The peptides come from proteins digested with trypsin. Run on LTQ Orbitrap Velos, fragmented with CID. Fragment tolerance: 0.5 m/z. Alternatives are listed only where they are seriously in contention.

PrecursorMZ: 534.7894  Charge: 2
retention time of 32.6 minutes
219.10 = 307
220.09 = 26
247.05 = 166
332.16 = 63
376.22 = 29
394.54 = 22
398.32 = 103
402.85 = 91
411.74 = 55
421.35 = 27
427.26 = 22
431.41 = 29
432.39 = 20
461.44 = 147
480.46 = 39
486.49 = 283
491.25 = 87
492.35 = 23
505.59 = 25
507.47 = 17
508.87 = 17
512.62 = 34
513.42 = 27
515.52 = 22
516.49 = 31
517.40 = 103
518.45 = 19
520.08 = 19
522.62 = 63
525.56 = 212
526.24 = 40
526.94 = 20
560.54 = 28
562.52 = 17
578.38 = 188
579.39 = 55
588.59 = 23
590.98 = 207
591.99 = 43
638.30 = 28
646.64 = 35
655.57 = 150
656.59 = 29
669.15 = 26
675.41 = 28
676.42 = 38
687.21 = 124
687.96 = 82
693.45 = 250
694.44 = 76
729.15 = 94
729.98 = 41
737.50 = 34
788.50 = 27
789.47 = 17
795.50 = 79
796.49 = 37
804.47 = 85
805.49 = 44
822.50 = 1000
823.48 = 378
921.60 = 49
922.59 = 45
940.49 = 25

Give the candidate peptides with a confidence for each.
FVEDFVGKK (firm, 99%)

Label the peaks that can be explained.
219.10 a2, 247.05 b2, 332.16 y3, 376.22 b3, 402.85 y7-H2O++, 411.74 y7++, 431.41 y4, 461.44 y8++, 491.25 b4, 492.35 b4 isotope, 578.38 y5, 579.39 y5 isotope, 638.30 b5, 675.41 y6-H2O, 676.42 y6-NH3, 693.45 y6, 694.44 y6 isotope, 737.50 b6, 804.47 y7-H2O, 822.50 y7, 823.48 y7 isotope, 921.60 y8

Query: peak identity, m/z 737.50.
Assignment for m/z 737.50: b6, i.e. the first 6 residues (FVEDFV), charge 1+.

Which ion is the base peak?
The peak at m/z 822.50 is y7: the last 7 residues (EDFVGKK), charge 1+.

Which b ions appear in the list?
b2, b3, b4, b5 and b6.

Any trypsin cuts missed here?
1, located after K8.